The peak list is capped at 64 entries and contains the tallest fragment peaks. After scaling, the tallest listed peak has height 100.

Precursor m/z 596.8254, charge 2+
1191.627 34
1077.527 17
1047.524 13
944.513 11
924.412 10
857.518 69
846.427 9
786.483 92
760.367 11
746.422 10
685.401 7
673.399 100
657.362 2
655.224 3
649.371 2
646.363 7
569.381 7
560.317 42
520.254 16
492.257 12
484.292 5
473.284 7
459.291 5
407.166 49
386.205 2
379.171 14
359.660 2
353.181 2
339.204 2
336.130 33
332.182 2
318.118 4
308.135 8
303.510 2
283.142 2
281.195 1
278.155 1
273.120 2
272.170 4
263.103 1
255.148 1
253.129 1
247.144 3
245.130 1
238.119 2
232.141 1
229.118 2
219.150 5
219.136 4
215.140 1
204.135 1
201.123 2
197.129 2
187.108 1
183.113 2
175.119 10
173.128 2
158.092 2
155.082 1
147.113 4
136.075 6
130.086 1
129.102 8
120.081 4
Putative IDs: {"[Gln->pyro-Glu]-QSHAILSGQLR": "99%"}
Modifications: cyclisation to pyroglutamate on the N-terminus
Calculated mass: 1191.6360 Da
Matched intensity: 70%
Bonds covered: 6 of 10
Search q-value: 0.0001
Protein: Phosphate acetyltransferase (CHLRE_09g396650v5, A8IZZ9)
Protein's organism: Chlamydomonas reinhardtii
Neutral mass: 1191.636 Da
Peak annotations: 673.399 [y6], 786.483 [y7], 857.518 [y8], 407.166 [b4], 560.317 [y5], 336.130 [b3], 520.254 [b5], 379.171 [a4], 492.257 [a5], 760.367 [b8-NH3], 175.119 [y1], 308.135 [a3], 473.284 [y4], 318.118 [b3-H2O], 273.120 [internal SGQ], 386.205 [internal LSGQ], 183.113 [internal LS-H2O], 158.092 [y1-NH3], 173.128 [internal LS-CO], 201.123 [internal LS]

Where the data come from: In terms of species, the sample is from Chlamydomonas reinhardtii. The study examines how UV-B exposure changes the proteome of the green alga Chlamydomonas reinhardtii, with attention to photoprotection and light-harvesting complex proteins. Cells were exposed to UV-B or kept under a UV-B-blocking filter, both under dim white light, for 16 h, in three biological replicates each. Experimental condition: material: cells, membrane-enriched pellet; treatment: UV-B; time: 16 h; medium: High Salt Medium. Protease: trypsin. The instrument used was Q Exactive HF.